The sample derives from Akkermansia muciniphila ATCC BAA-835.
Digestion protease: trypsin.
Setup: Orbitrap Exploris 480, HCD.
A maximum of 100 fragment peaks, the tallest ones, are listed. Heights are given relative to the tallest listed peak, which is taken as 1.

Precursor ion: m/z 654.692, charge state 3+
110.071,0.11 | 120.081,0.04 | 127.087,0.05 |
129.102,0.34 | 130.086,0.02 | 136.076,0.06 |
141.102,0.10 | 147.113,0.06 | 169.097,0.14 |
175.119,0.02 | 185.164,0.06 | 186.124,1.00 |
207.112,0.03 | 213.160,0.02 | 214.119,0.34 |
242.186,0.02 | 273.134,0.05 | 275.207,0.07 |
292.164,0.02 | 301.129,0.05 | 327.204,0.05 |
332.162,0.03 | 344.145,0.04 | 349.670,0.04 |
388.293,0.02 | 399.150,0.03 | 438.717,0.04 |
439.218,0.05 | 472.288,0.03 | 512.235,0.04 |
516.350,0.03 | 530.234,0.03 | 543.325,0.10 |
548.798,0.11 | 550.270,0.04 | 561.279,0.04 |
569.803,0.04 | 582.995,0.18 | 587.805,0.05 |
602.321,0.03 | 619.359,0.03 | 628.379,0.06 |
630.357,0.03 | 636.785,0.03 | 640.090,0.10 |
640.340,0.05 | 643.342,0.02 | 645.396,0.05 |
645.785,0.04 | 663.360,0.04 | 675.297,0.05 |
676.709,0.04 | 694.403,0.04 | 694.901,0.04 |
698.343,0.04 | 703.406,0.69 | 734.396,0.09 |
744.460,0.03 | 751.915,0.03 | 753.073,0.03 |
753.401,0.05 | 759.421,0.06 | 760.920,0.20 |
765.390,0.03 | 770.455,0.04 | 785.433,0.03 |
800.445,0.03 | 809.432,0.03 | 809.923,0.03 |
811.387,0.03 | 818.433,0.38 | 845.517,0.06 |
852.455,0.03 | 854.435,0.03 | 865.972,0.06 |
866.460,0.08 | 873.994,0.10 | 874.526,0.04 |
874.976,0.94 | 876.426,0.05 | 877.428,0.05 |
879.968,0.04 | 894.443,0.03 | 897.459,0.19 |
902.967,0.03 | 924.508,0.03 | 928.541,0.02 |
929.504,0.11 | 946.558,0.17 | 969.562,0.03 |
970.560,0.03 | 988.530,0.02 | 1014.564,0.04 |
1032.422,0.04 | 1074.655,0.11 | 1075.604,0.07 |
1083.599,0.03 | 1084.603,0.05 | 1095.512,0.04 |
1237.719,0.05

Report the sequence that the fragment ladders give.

The precursor at m/z 654.692 with charge 3+ has a neutral mass of 1961.054 Da.

From a start of water plus a proton (19.018), the y ions read from the C-terminal end:
y1 147.113: +128.095 = K
y2 275.207: +128.094 = K
y3 388.293: +113.086 = L/I
y4 516.350: +128.057 = Q
y5 645.396: +129.046 = E
y6 744.460: +99.064 = V
y7 845.517: +101.057 = T
y8 946.558: +101.041 = T
y9 1074.655: +128.097 = K
y10 1237.719: +163.064 = Y
Mass difference, last y ion to MH+: 724.34 = a gap, left open

b series, reading in from the N-terminus, initial value a proton (1.007):
b2 214.119: +213.112 = perhaps G + R, or N + V (order unknown)
b3 327.204: +113.085 = L/I

The complement of y 1237.719 lies 398.15 from b 327.204: a gap, left open

Combined: <gap 213.112>L<gap 398.15>YKTTVEQLKK. These steps give only the mass of each gap. L = Leu or Ile.

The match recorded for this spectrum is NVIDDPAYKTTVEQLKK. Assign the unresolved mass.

The gap of 213.112 is NV, calculated 213.111.
The gap of 398.15 is DDPA, calculated 398.144.
The whole peptide comes to 1961.047 Da, against 1961.054 measured.

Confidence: near certain, 99%
Peak annotations: y1+ = 147.113; y2+ = 275.207; y3+ = 388.293; y4+ = 516.350; y5+ = 645.396; y6+ = 744.460; y7+ = 845.517; y8+ = 946.558; y9+ = 1074.655; y10+ = 1237.719; y10++ = 619.359; y12++ = 703.406; y13++ = 760.920; y14++ = 818.433; y15++ = 874.976; y16++ = 924.508; b2+ = 214.119; b3+ = 327.204; y1-H2O+ = 129.102; y1-NH3+ = 130.086; y8-H2O+ = 928.541; y12-H2O++ = 694.403; y12-NH3++ = 694.901; y13-H2O++ = 751.915; y14-H2O++ = 809.432; y14-NH3++ = 809.923; y15-H2O++ = 865.972; y15-NH3++ = 866.460; b10-H2O++ = 550.270; a2+ = 186.124; int(PA-CO) = 141.102; int(PA) = 169.097; int(VI-CO) = 185.164; int(VI) = 213.160; int(LK) = 242.186; int(YK) = 292.164; int(PAY) = 332.162; int(IDD) = 344.145; int(DDPA) = 399.150; imm(Y) = 136.076